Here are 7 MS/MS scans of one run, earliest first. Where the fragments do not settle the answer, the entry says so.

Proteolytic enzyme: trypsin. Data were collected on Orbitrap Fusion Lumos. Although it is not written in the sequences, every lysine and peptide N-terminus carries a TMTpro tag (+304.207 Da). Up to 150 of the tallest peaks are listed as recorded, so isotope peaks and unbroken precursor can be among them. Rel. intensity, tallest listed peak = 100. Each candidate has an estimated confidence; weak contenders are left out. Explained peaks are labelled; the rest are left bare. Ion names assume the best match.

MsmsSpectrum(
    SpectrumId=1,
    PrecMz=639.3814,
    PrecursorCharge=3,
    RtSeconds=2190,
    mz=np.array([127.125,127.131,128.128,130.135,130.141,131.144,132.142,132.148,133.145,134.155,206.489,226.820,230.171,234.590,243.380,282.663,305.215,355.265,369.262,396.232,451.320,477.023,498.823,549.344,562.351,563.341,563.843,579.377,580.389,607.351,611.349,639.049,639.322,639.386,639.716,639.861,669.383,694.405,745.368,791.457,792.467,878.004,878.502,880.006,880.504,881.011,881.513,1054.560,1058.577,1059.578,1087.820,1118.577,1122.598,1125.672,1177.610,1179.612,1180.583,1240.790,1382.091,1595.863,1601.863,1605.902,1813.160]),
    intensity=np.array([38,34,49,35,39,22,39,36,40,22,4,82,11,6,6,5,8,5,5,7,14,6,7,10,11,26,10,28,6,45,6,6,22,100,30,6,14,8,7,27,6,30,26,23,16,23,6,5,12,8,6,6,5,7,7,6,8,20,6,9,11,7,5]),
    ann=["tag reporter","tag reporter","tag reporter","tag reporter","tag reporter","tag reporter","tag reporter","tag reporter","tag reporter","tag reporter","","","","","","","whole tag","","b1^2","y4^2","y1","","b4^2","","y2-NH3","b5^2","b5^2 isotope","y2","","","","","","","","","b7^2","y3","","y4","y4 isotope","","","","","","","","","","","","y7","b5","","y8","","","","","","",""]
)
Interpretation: KGTTEPN(deam)QK - 0.99
Modified residues: deamidation on N7; Elemental formula: C65[13C]21H145N15[15N]6O26; Cleavages seen: 7 of 8; Observed mass: 1915.122 Da; Order not shown by the fragments: none

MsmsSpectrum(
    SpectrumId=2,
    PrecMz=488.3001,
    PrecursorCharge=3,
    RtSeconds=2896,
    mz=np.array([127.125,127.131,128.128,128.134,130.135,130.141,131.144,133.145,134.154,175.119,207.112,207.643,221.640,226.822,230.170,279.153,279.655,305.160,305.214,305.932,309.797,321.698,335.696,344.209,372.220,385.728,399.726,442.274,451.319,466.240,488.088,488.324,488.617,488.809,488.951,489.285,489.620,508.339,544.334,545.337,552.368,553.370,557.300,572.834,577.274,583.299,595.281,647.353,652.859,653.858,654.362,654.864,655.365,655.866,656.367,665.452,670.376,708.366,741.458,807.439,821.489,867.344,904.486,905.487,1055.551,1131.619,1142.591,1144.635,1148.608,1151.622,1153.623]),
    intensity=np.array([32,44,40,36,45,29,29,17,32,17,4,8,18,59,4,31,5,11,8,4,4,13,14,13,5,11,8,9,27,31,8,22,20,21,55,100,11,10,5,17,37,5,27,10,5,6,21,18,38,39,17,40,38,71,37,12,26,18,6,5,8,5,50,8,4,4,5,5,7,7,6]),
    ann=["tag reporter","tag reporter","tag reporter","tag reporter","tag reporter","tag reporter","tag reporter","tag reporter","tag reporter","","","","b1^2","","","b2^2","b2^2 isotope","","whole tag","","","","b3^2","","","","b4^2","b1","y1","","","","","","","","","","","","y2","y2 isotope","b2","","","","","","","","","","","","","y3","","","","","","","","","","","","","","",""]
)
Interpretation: HN(deam)LQITK - 0.99
Modified residues: deamidation on N2; Elemental formula: C53[13C]14H113N13[15N]4O18; Cleavages seen: 6 of 6; Observed mass: 1461.878 Da; Order not shown by the fragments: none

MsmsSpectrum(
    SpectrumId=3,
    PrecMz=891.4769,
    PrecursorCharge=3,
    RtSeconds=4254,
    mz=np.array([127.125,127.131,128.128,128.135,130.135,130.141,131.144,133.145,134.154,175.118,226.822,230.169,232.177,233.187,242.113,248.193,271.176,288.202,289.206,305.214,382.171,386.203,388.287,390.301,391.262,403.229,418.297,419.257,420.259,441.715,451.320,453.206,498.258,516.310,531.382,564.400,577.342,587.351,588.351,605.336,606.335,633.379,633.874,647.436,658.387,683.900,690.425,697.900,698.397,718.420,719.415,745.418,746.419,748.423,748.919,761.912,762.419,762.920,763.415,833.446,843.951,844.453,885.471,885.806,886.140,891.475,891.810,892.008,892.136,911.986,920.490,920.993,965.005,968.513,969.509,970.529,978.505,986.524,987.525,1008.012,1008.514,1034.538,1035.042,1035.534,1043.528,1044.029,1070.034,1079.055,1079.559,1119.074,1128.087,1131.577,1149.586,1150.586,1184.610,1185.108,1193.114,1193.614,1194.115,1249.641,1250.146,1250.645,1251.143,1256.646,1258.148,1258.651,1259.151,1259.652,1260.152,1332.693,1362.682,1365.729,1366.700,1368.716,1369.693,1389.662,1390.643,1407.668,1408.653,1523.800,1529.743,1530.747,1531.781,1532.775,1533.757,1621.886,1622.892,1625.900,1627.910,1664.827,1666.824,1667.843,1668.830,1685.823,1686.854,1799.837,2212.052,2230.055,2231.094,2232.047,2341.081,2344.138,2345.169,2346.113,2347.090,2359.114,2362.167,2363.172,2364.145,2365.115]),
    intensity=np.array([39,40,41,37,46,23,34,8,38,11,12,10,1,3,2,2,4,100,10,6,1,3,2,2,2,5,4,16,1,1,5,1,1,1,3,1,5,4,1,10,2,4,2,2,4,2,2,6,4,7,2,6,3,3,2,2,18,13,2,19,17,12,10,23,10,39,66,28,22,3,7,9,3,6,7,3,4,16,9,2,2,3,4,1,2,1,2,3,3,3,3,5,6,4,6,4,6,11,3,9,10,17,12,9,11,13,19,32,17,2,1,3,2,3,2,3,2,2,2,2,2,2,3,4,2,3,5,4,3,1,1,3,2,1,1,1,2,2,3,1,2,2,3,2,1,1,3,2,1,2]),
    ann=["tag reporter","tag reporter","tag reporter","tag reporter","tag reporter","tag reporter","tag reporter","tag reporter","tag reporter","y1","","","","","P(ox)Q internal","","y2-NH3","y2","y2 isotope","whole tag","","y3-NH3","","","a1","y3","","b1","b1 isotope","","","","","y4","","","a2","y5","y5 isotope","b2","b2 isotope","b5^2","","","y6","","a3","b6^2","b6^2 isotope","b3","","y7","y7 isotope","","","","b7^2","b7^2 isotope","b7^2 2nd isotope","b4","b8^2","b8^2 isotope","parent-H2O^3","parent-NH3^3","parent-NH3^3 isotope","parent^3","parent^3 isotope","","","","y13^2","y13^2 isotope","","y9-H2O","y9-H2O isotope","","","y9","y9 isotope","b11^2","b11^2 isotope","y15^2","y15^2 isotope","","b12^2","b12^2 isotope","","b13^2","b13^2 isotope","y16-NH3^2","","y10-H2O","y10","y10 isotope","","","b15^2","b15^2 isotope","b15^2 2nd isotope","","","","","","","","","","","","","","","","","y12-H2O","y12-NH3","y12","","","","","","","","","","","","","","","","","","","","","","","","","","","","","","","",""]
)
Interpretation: NWIDKEEYP(ox)QSAAIDLR - 0.75; or none of these - 0.25
Observed mass: 2671.409 Da

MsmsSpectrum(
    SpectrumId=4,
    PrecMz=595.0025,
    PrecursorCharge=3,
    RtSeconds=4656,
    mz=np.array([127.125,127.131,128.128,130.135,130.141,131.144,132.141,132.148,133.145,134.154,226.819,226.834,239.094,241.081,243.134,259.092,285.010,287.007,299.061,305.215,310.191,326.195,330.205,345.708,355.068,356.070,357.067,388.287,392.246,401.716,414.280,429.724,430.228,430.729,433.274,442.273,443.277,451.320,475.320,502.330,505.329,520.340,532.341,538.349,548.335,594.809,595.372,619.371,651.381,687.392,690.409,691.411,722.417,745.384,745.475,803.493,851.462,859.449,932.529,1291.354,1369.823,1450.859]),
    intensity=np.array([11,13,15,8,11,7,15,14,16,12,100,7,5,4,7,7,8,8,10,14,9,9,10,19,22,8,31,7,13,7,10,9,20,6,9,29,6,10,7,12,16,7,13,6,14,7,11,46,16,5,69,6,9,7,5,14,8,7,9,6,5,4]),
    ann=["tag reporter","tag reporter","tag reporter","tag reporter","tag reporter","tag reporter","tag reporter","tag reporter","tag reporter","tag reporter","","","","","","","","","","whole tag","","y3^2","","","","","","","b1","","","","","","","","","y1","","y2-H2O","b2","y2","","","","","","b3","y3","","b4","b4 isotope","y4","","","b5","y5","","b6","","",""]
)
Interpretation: SINALEEAMS(-h2o)K - 0.85; or none of these - 0.15
Modified residues: dehydration on S10; Elemental formula: C65[13C]14H133N15[15N]4O24S; Cleavages seen: 10 of 10; Observed mass: 1781.986 Da; Order not shown by the fragments: none

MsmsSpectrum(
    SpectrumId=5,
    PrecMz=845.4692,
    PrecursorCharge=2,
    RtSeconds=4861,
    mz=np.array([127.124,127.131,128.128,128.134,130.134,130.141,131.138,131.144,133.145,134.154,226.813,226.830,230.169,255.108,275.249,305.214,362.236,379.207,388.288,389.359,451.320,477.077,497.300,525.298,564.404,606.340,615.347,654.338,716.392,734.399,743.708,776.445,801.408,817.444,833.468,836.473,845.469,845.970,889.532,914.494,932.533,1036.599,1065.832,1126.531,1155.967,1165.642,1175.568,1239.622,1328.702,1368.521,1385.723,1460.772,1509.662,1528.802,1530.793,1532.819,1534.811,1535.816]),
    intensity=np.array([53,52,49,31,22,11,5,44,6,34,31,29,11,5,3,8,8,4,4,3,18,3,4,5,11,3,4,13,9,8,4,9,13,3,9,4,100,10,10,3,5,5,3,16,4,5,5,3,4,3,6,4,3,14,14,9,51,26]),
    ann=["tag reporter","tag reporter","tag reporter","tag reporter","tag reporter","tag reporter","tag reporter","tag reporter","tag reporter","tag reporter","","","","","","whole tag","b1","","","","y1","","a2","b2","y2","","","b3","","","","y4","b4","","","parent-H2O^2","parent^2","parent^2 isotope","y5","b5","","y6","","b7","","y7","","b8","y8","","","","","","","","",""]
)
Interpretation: GYEFIN(-nh3)DIK - 0.75; or none of these - 0.25
Observed mass: 1688.924 Da

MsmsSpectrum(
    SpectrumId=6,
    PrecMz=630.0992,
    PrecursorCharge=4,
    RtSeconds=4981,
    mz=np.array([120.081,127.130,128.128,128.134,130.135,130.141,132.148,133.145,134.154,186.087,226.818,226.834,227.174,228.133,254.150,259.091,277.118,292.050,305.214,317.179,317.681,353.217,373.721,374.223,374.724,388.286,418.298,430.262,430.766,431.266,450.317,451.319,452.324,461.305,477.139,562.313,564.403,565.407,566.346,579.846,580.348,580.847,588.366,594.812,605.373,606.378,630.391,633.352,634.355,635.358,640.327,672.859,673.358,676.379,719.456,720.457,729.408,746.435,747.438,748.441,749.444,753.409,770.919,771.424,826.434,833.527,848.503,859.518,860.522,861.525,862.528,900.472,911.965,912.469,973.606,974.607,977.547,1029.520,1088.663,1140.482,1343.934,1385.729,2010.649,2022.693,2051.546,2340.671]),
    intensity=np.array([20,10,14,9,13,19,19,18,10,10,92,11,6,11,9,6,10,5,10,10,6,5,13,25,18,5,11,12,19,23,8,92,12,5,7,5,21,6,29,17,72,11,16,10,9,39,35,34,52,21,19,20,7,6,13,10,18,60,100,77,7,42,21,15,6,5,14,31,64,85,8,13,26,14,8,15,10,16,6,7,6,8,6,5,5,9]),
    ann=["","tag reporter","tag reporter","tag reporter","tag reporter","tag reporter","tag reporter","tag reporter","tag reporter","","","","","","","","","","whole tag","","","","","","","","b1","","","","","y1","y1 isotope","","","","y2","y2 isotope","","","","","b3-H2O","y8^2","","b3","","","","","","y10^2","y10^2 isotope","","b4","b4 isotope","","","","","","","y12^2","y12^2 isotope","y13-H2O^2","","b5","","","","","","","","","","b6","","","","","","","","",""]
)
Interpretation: LTSIEEPVGVPSATDMIK and a sodium ion in place of a proton (+21.982 Da), position not fixed by the fragments - 0.90
Observed mass: 2516.368 Da

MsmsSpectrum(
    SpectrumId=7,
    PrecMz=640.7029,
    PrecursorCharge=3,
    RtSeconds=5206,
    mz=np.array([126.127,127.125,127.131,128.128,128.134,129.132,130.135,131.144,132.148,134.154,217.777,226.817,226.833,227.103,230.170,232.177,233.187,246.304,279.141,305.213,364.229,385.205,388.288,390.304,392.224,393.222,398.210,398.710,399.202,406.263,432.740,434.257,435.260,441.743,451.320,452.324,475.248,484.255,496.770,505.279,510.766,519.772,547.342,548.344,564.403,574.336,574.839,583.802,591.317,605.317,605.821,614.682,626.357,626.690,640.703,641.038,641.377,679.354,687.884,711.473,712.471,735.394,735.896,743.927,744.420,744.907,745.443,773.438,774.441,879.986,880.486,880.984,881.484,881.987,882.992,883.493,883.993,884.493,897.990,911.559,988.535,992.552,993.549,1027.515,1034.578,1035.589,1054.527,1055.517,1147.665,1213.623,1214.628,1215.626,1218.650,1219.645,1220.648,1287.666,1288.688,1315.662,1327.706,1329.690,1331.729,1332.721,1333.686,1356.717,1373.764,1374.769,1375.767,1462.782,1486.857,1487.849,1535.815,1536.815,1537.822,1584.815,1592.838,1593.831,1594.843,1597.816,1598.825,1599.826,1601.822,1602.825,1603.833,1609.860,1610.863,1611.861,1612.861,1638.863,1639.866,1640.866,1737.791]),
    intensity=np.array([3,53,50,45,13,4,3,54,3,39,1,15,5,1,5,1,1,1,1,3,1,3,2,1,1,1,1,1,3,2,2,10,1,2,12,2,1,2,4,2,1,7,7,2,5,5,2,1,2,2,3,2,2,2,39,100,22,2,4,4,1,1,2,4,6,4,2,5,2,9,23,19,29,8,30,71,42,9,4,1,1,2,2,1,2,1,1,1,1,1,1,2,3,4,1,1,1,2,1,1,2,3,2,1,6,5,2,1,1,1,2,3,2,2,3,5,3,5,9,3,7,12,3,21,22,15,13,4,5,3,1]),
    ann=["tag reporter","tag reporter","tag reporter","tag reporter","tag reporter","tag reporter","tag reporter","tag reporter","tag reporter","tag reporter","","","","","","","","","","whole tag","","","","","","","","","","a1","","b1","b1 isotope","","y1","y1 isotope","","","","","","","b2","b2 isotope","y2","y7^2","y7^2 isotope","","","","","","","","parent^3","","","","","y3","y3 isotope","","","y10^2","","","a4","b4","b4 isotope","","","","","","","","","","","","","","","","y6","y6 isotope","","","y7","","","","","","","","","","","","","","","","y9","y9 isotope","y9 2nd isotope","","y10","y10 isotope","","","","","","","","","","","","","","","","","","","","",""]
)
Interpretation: ELPELTAEFIK with a sodium ion in place of a proton (+21.982 Da) (unlocalised) - 0.40; or none of these - 0.60
Observed mass: 1919.087 Da